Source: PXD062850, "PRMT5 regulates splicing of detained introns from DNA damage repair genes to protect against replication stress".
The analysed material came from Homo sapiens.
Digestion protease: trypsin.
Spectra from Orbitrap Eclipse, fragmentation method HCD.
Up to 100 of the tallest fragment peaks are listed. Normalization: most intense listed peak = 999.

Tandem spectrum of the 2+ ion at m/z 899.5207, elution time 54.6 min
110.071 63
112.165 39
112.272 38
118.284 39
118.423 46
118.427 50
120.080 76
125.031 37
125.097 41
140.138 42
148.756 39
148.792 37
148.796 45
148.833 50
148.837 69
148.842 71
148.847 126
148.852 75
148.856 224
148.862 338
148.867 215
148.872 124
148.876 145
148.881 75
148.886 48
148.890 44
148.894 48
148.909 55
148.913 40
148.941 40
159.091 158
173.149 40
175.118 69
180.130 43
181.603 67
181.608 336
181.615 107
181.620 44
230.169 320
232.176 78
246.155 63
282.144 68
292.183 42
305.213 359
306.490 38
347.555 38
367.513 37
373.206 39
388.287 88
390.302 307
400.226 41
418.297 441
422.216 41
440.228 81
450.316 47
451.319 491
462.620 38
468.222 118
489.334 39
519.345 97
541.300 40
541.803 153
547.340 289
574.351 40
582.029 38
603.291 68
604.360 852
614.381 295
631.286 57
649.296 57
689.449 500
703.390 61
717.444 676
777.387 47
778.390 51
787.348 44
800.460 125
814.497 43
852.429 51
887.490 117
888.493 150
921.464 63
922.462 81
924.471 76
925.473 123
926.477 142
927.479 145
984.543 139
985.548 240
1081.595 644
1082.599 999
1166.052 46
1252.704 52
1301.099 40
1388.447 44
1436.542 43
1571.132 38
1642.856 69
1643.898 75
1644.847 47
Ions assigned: [(451.319, "y1 +K(tmtpro)"), (614.381, "y2 +Y"), (800.460, "y3 +W"), (887.490, "y4 +S"), (984.543, "y5 +P"), (1081.595, "y6 +P"), (541.300, "y6++"), (418.297, "b1 +(tmtpro)-L"), (547.340, "b2 +E"), (604.360, "b3 +G"), (717.444, "b4 +L"), (814.497, "b5 +P"), (390.302, "a1"), (519.345, "a2"), (689.449, "a4"), (282.144, "int. PPS"), (468.222, "int. PPSW"), (631.286, "int. PPSWY"), (159.091, "imm. W"), (305.213, "intact tag")]
Call: (tmtpro)-LEGLPPSWYK(tmtpro), 0.99
Chemical formula: C74[13C]14H134N14[15N]4O21
Error: -3.0 ppm
Intensity explained: 45%
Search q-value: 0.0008
Species: Homo sapiens
Order not fixed by the main ion series: none